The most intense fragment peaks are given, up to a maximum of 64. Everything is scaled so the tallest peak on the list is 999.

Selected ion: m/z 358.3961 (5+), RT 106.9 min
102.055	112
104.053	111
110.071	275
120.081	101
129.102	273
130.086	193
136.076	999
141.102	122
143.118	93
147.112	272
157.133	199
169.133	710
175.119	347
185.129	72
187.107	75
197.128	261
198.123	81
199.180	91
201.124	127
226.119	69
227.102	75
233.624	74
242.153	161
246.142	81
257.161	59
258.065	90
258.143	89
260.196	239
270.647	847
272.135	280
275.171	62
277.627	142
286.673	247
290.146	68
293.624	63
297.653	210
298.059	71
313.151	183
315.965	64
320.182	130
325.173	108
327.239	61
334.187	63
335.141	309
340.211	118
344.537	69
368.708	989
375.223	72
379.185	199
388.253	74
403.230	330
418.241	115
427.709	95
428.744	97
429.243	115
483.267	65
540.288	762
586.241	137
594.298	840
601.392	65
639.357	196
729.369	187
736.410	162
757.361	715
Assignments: 110.071 Imm-H, 136.076 Imm-Y, 169.133 internal PV-CO, 175.119 y1, 197.128 internal PV, 198.123 internal PQ-CO, 226.119 internal PQ, 233.624 b4++, 246.142 y6+++, 270.647 y4++, 272.135 b2, 290.146 y2, 297.653 b5++, 320.182 y5++, 334.187 internal PVH, 344.537 y9+++, 368.708 y6++, 379.185 b6++, 403.230 y3, 418.241 y7++, 427.709 b7++, 540.288 y4, 594.298 b5, 639.357 y5, 729.369 a6, 736.410 y6, 757.361 b6
Proposed peptide: RDPPQYPVVPVHLDR [very high]
Formula: C81H126N24O22 | Theoretical neutral mass: 1786.9479 Da | Precursor error: -2.1 ppm | Share of listed intensity explained: 67% | Stretches of unproven order: R1-D2

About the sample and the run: Species: Homo sapiens. Sample details: material: colorectal tissue, microdissected cells (FFPE); clinical group: normal mucosa. Peptides were generated by digestion with trypsin. These are HCD spectra.